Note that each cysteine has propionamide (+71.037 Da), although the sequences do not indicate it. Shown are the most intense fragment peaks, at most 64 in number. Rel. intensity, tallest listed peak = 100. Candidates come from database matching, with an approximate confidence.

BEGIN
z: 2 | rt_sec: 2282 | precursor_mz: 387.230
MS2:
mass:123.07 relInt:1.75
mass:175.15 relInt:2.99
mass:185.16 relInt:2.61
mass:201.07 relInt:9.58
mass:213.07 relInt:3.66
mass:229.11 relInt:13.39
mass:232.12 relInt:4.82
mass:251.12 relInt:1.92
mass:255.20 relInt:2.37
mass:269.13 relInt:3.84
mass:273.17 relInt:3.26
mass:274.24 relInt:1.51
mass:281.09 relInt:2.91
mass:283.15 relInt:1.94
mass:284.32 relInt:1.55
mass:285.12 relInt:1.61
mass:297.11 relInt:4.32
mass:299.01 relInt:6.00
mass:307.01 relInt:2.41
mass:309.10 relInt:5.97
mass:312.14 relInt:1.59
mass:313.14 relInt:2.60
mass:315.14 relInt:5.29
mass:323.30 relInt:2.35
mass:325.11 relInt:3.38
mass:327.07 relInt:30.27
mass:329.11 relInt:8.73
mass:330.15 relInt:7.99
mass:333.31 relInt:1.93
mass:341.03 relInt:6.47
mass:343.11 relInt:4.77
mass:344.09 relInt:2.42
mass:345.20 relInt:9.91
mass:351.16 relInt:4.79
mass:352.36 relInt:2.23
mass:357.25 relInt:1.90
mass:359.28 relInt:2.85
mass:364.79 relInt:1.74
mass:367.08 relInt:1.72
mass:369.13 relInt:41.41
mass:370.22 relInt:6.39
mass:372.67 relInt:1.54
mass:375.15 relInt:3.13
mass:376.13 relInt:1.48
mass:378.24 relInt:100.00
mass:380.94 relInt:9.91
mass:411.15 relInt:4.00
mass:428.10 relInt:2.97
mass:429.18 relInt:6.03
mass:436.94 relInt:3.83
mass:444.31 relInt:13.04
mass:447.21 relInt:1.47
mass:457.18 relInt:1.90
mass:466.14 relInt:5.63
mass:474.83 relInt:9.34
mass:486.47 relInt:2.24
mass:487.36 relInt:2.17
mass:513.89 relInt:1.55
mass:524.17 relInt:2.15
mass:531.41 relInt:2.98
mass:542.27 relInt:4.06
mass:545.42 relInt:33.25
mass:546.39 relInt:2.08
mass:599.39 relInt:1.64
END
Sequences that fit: {"DLTVLGR": "very strong"}
Bonds covered: 5 of 6 | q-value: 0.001 | Measured neutral mass: 772.445 Da
Annotation: y1 +R 175.15, y2 +G 232.12, y3 +L 345.20, y4 +V 444.31, y5 +T 545.42, b2 +DL 229.11, b4 +TV 429.18, b5 +L 542.27, y3-18 327.07, b4-18 411.15, a2 201.07, precursor-18(2+) 378.24, y5 13C 546.39

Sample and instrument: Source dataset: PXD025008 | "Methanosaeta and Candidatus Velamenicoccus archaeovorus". The sample: run type: fraction series; organism: Methanosaeta and Candidatus Velamenicoccus archaeovorus (enrichment culture); material: cells; medium: methanogenic medium with limonene as carbon source; fraction: gel slice 01. Proteins were proteolysed with trypsin. Instrument = LTQ Orbitrap Velos; fragmentation = CID. Low-resolution MS/MS; allow 0.5 m/z on fragment masses.